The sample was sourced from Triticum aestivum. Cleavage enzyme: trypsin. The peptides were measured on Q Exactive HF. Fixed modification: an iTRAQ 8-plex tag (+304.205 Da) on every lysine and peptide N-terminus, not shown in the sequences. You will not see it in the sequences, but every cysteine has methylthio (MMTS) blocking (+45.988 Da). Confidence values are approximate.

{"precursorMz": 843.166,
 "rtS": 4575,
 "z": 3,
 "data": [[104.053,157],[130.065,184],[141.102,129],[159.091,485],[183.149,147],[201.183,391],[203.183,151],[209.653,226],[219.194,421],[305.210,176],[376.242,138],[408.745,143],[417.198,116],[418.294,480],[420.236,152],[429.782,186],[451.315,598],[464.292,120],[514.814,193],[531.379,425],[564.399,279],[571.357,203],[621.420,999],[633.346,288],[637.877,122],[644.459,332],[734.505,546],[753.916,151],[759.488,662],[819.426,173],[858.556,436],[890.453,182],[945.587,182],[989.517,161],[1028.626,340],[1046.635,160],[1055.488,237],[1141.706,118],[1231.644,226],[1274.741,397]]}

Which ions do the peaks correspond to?
104.053 [imm M], 305.210 [cleaved tag], 417.198 [int. STID], 418.294 [b1], 451.315 [y1], 531.379 [b2], 564.399 [y2], 621.420 [y3], 644.459 [b3], 734.505 [y4], 759.488 [b4], 858.556 [b5], 945.587 [b6], 1028.626 [b7-H2O], 1046.635 [b7], 1141.706 [b8-H2O], 1274.741 [b9]

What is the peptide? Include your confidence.
ILIDVSTIDMTTSVLGIK - high